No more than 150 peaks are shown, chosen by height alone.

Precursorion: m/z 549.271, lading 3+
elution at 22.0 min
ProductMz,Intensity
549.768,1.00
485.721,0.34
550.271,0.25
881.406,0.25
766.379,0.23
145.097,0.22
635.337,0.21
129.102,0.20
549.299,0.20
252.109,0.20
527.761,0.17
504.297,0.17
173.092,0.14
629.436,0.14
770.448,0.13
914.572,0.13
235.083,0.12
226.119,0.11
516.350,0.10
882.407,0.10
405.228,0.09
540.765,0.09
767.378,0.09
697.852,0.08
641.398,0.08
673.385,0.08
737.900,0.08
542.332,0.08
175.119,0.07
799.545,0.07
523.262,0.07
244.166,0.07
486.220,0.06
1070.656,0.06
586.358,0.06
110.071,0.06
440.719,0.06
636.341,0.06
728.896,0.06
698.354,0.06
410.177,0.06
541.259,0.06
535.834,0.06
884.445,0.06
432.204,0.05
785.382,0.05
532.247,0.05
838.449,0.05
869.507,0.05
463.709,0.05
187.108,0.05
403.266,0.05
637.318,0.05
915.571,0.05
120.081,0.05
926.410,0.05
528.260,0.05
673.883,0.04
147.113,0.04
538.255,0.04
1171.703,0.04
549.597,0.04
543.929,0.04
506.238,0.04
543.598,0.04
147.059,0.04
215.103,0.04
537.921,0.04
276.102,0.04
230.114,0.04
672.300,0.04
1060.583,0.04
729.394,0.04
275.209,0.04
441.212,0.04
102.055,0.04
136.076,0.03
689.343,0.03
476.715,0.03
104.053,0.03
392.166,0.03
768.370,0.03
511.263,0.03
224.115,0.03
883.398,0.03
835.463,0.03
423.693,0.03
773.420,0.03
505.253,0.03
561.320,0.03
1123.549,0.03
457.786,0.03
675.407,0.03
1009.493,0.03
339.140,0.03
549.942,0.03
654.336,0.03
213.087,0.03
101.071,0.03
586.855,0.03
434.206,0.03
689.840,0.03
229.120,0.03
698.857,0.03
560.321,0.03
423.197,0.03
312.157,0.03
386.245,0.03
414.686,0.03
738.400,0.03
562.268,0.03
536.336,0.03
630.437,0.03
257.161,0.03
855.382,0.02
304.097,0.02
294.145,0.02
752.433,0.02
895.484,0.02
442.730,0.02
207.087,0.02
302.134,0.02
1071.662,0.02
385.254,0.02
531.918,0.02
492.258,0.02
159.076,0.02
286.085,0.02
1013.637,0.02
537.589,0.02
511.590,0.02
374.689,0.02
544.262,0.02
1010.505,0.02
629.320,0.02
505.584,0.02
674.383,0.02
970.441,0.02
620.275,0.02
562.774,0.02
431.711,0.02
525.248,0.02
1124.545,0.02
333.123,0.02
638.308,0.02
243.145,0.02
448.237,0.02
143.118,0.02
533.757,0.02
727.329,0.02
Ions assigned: y_1+ +R (175.119), y_3+ +MV (405.228), y_4+ +V (504.297), y_5+ +M (635.337), y_6+ +M (766.379), y_7+ +D (881.406), y_8+ +K (1009.493), y_8++ (505.253), y_9+ +N (1123.549), y_11++ +AI (654.336), y_12++ +S (697.852), b_2+ +NH (252.109), b_3+ +S (339.140), b_4+ +A (410.177), b_5+ +I (523.262), b_8++ +NKD (440.719), b_9++ +M (506.238), y_2-NH3+ (257.161), y_12-NH3++ (689.343), b_2-NH3+ (235.083), b_4-H2O+ (392.166), b_6-NH3+ (620.275), b_7-NH3++ (374.689), b_8-H2O++ (431.711), b_8-NH3++ (432.204), a_2+ (224.115), p-NH3+++ (543.598), Imm-M (104.053), Imm-H (110.071), p-NH3+++ iso1 (543.929), p-NH3+++ iso2 (544.262), y_5+ iso1 (636.341), y_12-NH3++ iso1 (689.840), y_12++ iso1 (698.354), y_12++ iso2 (698.857), y_6+ iso1 (767.378), y_7+ iso1 (882.407), y_8+ iso1 (1010.505), y_9+ iso1 (1124.545)
Peptide: NHSAINKDMMVMVR 0.99
Chemical formula: C67H116N22O20S3
Monoisotopic mass: 1644.7898 Da
Backbone bonds with an ion: 11 of 13
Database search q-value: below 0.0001
From protein: Mechanosensing system component YbdG (Celly_2827, F0RBJ4)
Protein positions: 346-359
Neutral mass: 1644.791 Da

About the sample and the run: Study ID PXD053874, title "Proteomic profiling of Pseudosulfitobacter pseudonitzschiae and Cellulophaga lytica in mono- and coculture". The study covers Cellulophaga lytica and Pseudosulfitobacter pseudonitzschiae. Conditions of this sample: material: cells from agar colonies; medium: RMAR agar (1.2% agar). The proteins were cleaved with trypsin. How were the spectra acquired? On Orbitrap Exploris 480, using HCD.